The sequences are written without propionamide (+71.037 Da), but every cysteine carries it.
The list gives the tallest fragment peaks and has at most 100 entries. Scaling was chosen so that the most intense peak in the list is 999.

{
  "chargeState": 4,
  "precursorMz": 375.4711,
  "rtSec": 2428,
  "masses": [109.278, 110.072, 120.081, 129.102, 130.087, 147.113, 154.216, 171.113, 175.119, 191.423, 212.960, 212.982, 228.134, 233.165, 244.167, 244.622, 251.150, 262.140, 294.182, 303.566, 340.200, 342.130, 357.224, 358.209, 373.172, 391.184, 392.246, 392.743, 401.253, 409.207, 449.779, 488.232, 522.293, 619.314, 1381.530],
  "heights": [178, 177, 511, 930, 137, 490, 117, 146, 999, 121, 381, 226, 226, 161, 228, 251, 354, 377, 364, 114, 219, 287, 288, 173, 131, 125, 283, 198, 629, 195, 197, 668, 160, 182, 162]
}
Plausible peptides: {"KFNALKVPIPEDK": "99%"}
Chemical formula: C70H115N17O19
Matched intensity: 50%
Backbone bonds with an ion: 6 of 12
Observed mass: 1497.855 Da
Residues the ladder does not order: K1-V7
Peak identities: 120.081: F immonium; 129.102: y1-H2O; 130.087: y1-NH3; 147.113: y1; 244.622: y4^2+; 262.140: y2; 342.130: internal PED; 373.172: y3-H2O; 391.184: y3; 392.246: b7-H2O^2+; 392.743: b7-NH3^2+; 401.253: b7^2+; 449.779: b8^2+; 488.232: y4

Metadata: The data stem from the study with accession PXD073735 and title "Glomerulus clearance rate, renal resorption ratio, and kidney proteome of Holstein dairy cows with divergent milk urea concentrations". Organism of origin: Bos taurus. Digest: trypsin. Measured on Q Exactive HF.